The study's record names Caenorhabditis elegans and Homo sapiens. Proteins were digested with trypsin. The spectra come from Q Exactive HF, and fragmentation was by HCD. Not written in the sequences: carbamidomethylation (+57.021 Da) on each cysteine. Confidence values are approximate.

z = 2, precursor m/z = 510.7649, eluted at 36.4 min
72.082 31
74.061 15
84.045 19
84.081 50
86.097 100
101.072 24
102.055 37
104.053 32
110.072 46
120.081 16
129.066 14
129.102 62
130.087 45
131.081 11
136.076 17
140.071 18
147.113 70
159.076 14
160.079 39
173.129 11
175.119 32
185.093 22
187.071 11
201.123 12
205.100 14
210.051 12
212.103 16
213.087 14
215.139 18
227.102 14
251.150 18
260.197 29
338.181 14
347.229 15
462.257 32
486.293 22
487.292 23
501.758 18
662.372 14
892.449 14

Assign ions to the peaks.
147.113 is y(1) +K, 260.197 is y(2) +I, 347.229 is y(3) +S, 462.257 is y(4) +N[Deamidated], 662.372 is y(6) +SL, 129.102 is y(1)-H2O, 130.087 is y(1)-NH3, 212.103 is b(2)-H2O, 213.087 is b(2)-NH3, 101.072 is a(1), 501.758 is precursor-H2O++, 74.061 is imm. T, 84.045 is imm. E-H2O, 84.081 is imm. K-NH3, 86.097 is imm. L/I, 102.055 is imm. E

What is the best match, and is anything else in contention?
QTESLN[Deamidated]SIK
Confidence: secure, 99%